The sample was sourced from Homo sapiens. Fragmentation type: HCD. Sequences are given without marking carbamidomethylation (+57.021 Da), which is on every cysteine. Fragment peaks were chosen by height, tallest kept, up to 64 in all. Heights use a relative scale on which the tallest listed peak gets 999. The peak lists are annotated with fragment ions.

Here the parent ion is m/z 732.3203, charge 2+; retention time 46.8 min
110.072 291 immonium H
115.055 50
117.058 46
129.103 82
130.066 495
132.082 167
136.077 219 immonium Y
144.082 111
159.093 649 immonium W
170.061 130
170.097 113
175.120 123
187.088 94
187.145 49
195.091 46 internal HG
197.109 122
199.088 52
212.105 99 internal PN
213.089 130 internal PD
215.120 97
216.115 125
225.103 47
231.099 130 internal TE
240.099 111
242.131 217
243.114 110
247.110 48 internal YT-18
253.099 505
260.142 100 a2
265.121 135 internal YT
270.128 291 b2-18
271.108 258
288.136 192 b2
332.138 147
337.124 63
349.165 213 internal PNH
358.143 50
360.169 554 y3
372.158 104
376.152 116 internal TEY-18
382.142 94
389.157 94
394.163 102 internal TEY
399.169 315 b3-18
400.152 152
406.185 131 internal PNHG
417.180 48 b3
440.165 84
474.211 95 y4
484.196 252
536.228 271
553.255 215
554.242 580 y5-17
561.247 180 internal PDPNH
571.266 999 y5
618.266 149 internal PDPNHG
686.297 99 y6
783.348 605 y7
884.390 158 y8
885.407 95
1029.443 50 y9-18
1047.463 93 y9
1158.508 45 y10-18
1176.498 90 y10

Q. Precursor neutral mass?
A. The calculation (m/z − 1.00728) × 2 returns 1462.626 Da.

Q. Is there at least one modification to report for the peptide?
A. No, none to report.

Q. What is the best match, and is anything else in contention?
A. WTEYTPDPNHGF (high, 99%)